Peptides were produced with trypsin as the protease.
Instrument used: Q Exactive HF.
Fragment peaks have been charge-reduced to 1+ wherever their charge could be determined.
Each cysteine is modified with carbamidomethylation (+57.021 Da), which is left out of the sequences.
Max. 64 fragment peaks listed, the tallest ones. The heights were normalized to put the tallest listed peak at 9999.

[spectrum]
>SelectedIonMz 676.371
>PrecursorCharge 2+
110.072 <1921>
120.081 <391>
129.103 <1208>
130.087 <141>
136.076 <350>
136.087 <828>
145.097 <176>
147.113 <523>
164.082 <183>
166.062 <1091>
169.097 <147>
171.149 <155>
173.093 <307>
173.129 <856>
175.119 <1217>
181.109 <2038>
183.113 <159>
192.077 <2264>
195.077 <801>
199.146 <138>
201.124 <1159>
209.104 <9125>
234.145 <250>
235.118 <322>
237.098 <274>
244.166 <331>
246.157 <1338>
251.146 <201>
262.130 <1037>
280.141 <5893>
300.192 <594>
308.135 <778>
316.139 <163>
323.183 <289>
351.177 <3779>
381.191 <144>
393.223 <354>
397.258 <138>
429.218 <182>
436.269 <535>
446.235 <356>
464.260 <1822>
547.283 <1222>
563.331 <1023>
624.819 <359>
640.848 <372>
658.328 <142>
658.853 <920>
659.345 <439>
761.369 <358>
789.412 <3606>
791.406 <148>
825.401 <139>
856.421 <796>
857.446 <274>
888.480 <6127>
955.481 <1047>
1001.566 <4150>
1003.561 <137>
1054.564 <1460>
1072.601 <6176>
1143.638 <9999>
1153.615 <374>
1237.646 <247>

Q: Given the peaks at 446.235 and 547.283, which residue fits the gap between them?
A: Gap: 101.048 | Match: threonine (T) | Residue mass: 101.048

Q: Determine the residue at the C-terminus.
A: Arginine, written R.

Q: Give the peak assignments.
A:
175.119 y1
246.157 y2
446.235 y4
547.283 y5
789.412 y7
888.480 y8
1001.566 y9
1072.601 y10
1143.638 y11
640.848 y12^2
209.104 b2
280.141 b3
351.177 b4
464.260 b5
563.331 b6
262.130 b3-H2O
181.109 a2
323.183 a4
436.269 a5
145.097 int(TA-CO)
173.093 int(TA)
393.223 int(HAAI)
110.072 immonium H

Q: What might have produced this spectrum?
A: AHAAIVLETAEAR - 0.99

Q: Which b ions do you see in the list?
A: b2, b3, b4, b5 and b6.

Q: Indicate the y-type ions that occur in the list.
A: y1, y2, y4, y5, y7, y8, y9, y10, y11 and y12.

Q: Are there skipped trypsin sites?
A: None present.

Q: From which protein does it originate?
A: Glutamate synthase [NADH] (VDGE_06784, A0A444S7W0), residues 713 to 725; it is shared, with other genes numbering 1.